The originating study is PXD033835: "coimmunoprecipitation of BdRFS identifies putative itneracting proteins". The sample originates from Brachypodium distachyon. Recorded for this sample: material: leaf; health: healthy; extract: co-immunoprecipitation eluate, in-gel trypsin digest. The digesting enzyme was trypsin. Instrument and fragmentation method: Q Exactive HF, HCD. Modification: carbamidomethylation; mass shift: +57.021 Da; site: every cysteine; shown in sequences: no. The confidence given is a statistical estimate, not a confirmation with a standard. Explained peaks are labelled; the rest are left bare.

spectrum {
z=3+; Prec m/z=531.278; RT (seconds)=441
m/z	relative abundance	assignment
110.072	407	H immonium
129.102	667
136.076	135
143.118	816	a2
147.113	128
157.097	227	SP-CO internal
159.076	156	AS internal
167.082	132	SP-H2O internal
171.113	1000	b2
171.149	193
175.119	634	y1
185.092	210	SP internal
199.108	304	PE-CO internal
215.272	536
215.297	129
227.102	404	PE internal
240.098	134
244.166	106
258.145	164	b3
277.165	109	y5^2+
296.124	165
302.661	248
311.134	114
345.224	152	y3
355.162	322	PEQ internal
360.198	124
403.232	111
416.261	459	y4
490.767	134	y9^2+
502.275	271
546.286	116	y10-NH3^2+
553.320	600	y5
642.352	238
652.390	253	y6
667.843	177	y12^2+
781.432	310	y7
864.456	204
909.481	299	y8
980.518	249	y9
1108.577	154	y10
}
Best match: VASPEQAQEVHAAVR
Confidence: secure
Molecular formula: C67H110N22O23
Calculated mass: 1590.8114 Da
Explained intensity: 69%
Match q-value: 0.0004
Protein match: Triosephosphate isomerase (LOC100829343, I1IS83)
Position in protein: 222-236
Taxon: Brachypodium distachyon
Stretches of unproven order: V1-A2, P4-E5, A13-V14